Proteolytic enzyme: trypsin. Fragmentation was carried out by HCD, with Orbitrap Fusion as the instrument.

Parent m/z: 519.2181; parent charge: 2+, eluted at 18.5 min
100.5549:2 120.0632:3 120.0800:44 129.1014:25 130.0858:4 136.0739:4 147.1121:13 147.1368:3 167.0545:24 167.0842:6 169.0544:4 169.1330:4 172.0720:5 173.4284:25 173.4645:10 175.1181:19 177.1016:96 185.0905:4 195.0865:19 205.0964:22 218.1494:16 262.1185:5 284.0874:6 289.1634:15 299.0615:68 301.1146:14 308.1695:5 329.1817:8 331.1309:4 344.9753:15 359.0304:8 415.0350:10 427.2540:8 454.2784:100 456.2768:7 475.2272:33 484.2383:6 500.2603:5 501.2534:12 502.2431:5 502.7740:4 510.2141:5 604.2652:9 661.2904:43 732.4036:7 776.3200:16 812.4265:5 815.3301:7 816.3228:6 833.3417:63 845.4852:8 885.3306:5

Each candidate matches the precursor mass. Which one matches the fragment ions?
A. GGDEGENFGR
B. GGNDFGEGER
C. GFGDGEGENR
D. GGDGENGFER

Option: C; peptide: GFGDGEGENR.

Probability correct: 99%
Peak identities: a2 = 177.1016, y8 = 833.3417, imm F = 120.0800, y6 = 661.2904, y4 = 475.2272, b2 = 205.0964, y1 = 175.1181, y7 = 776.3200, y2 = 289.1634, internal GEN = 301.1146, y5 = 604.2652, y8-H2O = 815.3301, y8-NH3 = 816.3228, p-H2O 2+ = 510.2141, b3 = 262.1185